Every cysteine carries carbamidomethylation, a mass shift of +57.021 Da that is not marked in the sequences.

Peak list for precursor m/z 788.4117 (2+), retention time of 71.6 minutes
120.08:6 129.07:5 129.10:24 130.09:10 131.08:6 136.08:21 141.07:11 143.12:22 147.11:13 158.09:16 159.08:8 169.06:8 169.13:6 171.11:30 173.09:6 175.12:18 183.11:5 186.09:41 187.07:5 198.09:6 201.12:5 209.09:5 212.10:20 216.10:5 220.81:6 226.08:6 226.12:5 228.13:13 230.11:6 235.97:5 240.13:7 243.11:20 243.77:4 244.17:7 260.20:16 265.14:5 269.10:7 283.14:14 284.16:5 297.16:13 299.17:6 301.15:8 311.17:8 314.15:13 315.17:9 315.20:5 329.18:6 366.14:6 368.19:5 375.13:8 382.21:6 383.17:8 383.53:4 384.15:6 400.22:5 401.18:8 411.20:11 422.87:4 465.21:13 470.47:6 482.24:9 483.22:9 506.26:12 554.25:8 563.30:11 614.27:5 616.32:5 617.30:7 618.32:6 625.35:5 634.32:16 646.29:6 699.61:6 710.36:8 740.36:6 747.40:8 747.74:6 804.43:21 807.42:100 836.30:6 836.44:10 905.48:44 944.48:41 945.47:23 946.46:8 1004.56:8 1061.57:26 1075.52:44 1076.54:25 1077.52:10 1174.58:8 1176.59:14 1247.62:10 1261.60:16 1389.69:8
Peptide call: VAGTADGVTGIQMDIK
Match probability: 90%
Modified residues: none
Molecular formula: C66H114N18O24S
Calculated mass: 1574.7974 Da
Error: +7.3 ppm
Intensity explained: 34%
Backbone bonds with an ion: 13 of 15
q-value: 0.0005
Precursor neutral mass: 1574.809 Da
Order not fixed by the main ion series: V1-A2, M13-D14
Peak assignments: 129.10 [y1-H2O], 130.09 [y1-NH3], 143.12 [a2], 147.11 [y1], 171.11 [b2], 212.10 [internal AGT-H2O], 228.13 [b3], 230.11 [internal AGT], 260.20 [y2], 299.17 [internal GIQ], 301.15 [internal AGTA], 311.17 [b4-H2O], 315.17 [internal GVTG], 329.18 [b4], 375.13 [internal QMD], 382.21 [b5-H2O], 400.22 [b5], 506.26 [y4], 554.25 [b7-H2O], 616.32 [y5-H2O], 617.30 [y5-NH3], 634.32 [y5], 747.40 [y6], 804.43 [y7], 905.48 [y8], 1004.56 [y9], 1061.57 [y10], 1176.59 [y11], 1247.62 [y12]
Probably co-isolated: NAGASVMHPFGSIMR (2+), giving 175.12 [y1], 186.09 [b2], 243.11 [b3], 314.15 [b4], 401.18 [b5], 563.30 [y5], 710.36 [y6], 807.42 [y7], 944.48 [y8], 1075.52 [y9], 1174.58 [y10], 1389.69 [y13]

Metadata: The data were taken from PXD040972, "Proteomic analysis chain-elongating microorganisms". Conditions of this sample: organism: Clostridium kluyveri-dominated enrichment culture; material: cell pellet; medium: mineral medium. Digestion: trypsin. Recorded with HCD fragmentation (instrument: Q Exactive).